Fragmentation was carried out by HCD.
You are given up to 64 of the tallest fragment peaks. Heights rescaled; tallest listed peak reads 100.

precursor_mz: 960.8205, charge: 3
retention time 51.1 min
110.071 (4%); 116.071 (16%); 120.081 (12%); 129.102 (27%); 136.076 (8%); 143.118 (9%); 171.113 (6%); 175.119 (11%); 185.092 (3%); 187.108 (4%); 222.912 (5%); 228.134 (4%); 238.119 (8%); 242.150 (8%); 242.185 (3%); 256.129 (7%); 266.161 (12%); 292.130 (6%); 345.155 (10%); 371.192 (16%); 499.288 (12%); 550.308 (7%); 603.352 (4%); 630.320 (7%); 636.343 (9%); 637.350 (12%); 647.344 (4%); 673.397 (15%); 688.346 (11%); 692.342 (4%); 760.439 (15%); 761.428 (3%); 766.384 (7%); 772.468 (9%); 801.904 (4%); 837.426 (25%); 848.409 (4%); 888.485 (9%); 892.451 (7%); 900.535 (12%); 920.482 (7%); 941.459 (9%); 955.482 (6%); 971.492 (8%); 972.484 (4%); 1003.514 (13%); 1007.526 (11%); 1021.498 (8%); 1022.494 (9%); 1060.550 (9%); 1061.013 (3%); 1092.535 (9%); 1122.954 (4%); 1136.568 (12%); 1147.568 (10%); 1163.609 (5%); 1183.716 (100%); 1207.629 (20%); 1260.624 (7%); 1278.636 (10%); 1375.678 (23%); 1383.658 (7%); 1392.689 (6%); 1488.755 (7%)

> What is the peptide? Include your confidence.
{"KIYQNIQDGSLDLNAAESGVQHKPSAP": "99%"}

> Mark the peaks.
837.426,b15^2
1375.678,b12
1207.629,y12
371.192,y4
116.071,y1
760.439,b6
1003.514,b8
266.161,internal HK
1136.568,y11
499.288,y5
688.346,b12^2
1007.526,y10
1147.568,b10
1278.636,y13
888.485,b7
636.343,y6
1060.550,b9
242.150,internal IQ
136.076,Y immonium
630.320,b5-NH3
256.129,y3-H2O
1260.624,y13-H2O
920.482,y9
1488.755,b13
292.130,internal YQ
1392.689,y14
110.071,H immonium
228.134,internal NI
972.484,b18-NH3^2
187.108,y2
801.904,b14^2
647.344,b5
185.092,internal PS
1061.013,y21^2
242.185,b2

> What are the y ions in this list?
y1, y2, y4, y5, y6, y9, y10, y11, y12, y13, y14 and y21.

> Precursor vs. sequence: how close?
A theoretical m/z of 960.8211 puts the error at -0.6 ppm.